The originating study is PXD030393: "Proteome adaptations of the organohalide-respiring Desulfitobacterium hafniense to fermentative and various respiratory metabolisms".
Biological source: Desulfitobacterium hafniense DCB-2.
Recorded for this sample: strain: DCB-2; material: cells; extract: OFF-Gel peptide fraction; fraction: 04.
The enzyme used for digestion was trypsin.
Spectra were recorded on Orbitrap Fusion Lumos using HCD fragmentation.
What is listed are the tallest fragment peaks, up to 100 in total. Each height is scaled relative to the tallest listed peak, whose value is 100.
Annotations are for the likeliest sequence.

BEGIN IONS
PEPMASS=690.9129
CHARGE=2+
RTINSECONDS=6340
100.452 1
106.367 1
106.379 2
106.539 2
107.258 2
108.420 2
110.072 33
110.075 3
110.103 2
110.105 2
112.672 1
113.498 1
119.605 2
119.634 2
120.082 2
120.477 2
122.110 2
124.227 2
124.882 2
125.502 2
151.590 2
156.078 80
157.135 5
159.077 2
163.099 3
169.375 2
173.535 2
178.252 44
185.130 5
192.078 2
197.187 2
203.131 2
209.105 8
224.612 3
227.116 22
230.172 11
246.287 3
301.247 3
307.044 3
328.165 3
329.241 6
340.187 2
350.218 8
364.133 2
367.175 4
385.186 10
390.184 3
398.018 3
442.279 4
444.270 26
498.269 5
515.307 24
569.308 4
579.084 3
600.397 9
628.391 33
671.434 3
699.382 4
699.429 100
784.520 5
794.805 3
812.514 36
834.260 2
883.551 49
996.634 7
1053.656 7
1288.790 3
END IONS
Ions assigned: {"y1": 156.078, "y2": 227.116, "y3": 328.165, "y4": 385.186, "y5": 498.269, "y6": 569.308, "b1": 329.241, "b2": 444.270, "b3": 515.307, "b4": 628.391, "b5": 699.429, "b6": 812.514, "b7": 883.551, "b8": 996.634, "b9": 1053.656, "y2-H2O": 209.105, "y4-H2O": 367.175, "a1": 301.247, "a4": 600.397, "a5": 671.434, "a6": 784.520, "internal-AL-CO": 157.135, "internal-GT": 159.077, "internal-AL": 185.130, "Imm-H": 110.072, "cleaved tag": 230.172}
Possible identities:
- (tmt)-VDALAIAIGTAH: firm, 99%
Modifications: a TMT 6/10/11-plex tag on the N-terminus
Formula: C59[13C]4H106N15[15N]O18
Calculated monoisotopic mass: 1379.7976 Da
Precursor mass error: +9.9 ppm
Cleavages seen: 11 of 11
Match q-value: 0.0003
Protein match: Fructose-1,6-bisphosphate aldolase, class II (Dhaf_4839, B8FZ82)
Position in protein: 169-180
Measured neutral mass: 1379.811 Da
Specificity: one end was not made by the enzyme
Order not shown by the fragments: none